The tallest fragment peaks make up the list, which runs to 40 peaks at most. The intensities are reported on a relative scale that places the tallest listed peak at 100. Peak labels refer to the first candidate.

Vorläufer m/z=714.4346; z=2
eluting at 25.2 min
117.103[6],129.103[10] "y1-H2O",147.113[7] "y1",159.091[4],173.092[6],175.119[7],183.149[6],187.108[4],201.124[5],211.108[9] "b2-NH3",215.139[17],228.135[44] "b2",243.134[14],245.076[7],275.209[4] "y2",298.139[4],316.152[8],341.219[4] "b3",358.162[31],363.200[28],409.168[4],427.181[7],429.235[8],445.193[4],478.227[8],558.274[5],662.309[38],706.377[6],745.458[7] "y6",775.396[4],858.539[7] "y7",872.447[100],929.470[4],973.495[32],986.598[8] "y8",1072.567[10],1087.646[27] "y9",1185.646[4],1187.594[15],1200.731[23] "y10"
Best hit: VQITQLQQTIKK [99%]
Modifications: none | Theoretical neutral mass: 1426.8508 Da | Mass error: +2.7 ppm | Explained intensity: 28% | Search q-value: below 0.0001 | Source protein: Keratin, type II cytoskeletal 78 (KRT78, A6QNX5) | Protein positions: 321-332 | Taxon: Bos taurus | Neutral mass: 1426.855 Da | Residues the ladder does not order: V1-Q2, Q7-I10
Probably mixed in: IEDVTPIPSDSTR [z=2] - 175.119 [y1], 243.134 [b2], 358.162 [b3], 363.200 [y3], 478.227 [y4], 558.274 [b5], 662.309 [y6], 775.396 [y7], 872.447 [y8], 973.495 [y9], 1072.567 [y10], 1187.594 [y11]

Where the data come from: Taxon: Bos taurus. Conditions of this sample: strain: Holstein; material: rumen epithelium. Proteolytic enzyme: trypsin. Note that the data were acquired on Q Exactive HF with HCD fragmentation.